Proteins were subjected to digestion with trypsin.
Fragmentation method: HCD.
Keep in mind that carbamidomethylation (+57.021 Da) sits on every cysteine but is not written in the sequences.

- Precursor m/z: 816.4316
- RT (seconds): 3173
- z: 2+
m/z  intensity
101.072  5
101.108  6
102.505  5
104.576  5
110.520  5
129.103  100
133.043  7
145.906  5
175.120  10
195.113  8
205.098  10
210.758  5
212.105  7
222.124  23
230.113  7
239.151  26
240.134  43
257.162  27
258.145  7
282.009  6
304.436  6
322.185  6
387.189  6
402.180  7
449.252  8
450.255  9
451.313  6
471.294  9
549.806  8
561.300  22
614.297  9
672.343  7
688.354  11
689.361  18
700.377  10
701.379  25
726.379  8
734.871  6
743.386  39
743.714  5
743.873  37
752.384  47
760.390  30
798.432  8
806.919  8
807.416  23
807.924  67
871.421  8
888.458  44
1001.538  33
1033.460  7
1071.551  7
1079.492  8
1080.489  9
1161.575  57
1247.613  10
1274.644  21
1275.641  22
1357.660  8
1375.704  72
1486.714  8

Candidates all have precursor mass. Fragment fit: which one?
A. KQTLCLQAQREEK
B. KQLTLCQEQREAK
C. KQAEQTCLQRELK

A (KQTLCLQAQREEK).

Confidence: 99%
Peak annotations:
Imm-Q: 101.072
a(1): 101.108
y(1)-H2O: 129.103
Imm-C(cam): 133.043
internal-QT-H2O: 212.105
internal-QT: 230.113
b(2)-H2O: 239.151
b(2)-NH3: 240.134
b(2): 257.162
y(2)-H2O: 258.145
y(3)-H2O: 387.189
internal-CLQ: 402.180
b(4): 471.294
y(4): 561.300
b(5)-NH3: 614.297
y(11)(2+): 688.354
y(5): 689.361
b(12)-NH3(2+): 734.871
b(12)(2+): 743.386
y(12)-NH3(2+): 743.873
y(12)(2+): 752.384
y(6): 760.390
precursor-H2O(2+): 807.416
precursor-NH3(2+): 807.924
y(7)-NH3: 871.421
y(7): 888.458
y(8): 1001.538
b(9): 1071.551
y(9): 1161.575
y(10): 1274.644
y(10) iso1: 1275.641
y(11): 1375.704